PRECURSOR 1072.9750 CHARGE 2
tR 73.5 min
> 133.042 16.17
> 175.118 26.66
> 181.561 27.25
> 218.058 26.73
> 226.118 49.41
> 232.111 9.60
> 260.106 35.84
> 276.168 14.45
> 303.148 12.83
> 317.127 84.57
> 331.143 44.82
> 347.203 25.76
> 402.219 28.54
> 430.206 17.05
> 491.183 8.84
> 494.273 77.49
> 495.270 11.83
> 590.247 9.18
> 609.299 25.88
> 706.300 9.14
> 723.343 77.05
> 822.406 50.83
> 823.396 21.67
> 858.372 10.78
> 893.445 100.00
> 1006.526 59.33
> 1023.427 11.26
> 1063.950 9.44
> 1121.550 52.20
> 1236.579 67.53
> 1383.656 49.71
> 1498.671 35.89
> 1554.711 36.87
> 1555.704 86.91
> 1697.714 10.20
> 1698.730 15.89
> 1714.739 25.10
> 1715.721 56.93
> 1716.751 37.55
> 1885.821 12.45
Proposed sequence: VC[Carbamidomethyl]GLC[Carbamidomethyl]GN[Deamidated]FDDIAVNDFATR
Certainty: 99%
Theoretical neutral mass: 2143.9303 Da; Precursor mass error: +2.4 ppm; Bond coverage: 18 of 18; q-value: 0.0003; Protein's organism: Homo sapiens; Order not shown by the fragments: none
Fragment annotation: 175.118 = y1, 276.168 = y2, 347.203 = y3, 494.273 = y4, 609.299 = y5, 723.343 = y6, 822.406 = y7, 893.445 = y8, 1006.526 = y9, 1121.550 = y10, 1236.579 = y11, 1383.656 = y12, 1498.671 = y13, 1555.704 = y14, 1715.721 = y15, 858.372 = y15++, 1885.821 = y17, 1023.427 = y18++, 260.106 = b2, 317.127 = b3, 430.206 = b4, 590.247 = b5, 1697.714 = y15-H2O, 1698.730 = y15-NH3, 232.111 = a2, 402.219 = a4, 1063.950 = prec-H2O++, 218.058 = internal-C[Carbamidomethyl]G, 331.143 = internal-C[Carbamidomethyl]GL, 133.042 = immonium C(cam)

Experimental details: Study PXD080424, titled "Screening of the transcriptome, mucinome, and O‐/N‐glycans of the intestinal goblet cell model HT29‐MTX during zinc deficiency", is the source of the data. organism=Homo sapiens. Proteins were subjected to digestion with trypsin. The measurements used Orbitrap Eclipse as the mass spectrometer and HCD for fragmentation.